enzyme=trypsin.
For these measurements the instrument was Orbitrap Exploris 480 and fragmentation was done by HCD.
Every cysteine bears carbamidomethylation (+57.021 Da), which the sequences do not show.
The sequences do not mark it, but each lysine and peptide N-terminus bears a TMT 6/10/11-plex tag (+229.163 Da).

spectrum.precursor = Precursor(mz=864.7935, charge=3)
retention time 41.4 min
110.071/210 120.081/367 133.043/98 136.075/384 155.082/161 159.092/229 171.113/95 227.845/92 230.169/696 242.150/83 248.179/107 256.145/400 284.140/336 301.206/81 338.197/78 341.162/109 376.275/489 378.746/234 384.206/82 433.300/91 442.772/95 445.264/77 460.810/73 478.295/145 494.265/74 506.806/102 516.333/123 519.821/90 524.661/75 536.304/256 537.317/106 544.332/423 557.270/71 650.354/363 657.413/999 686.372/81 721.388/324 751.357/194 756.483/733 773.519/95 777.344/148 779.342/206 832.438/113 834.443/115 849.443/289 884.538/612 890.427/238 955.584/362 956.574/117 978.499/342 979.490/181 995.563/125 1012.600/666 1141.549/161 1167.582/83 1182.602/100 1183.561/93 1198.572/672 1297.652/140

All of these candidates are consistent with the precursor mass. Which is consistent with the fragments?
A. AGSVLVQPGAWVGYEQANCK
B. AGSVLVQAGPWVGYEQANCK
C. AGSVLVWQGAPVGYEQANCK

B, namely AGSVLVQAGPWVGYEQANCK. Matching the b and y ions to the spectrum gives 15 for A, 17 for B and 14 for C.

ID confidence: 99%
Identified fragments: {"b5": 657.413, "b6": 756.483, "tag ion": 230.169, "y8": 1198.572, "b9": 1012.600, "b7": 884.538, "y1": 376.275, "b4": 544.332, "int PW-28": 256.145, "Imm-Y": 136.075, "y3": 650.354, "b8": 955.584, "y6": 978.499, "int PW": 284.140, "y4": 721.388, "y5": 849.443, "y2": 536.304, "Imm-W": 159.092, "int GP": 155.082, "y7": 1141.549, "y9": 1297.652, "b9-17": 995.563, "a4": 516.333, "int GPW": 341.162, "Imm-C(cam)": 133.043, "b1": 301.206, "b3": 445.264}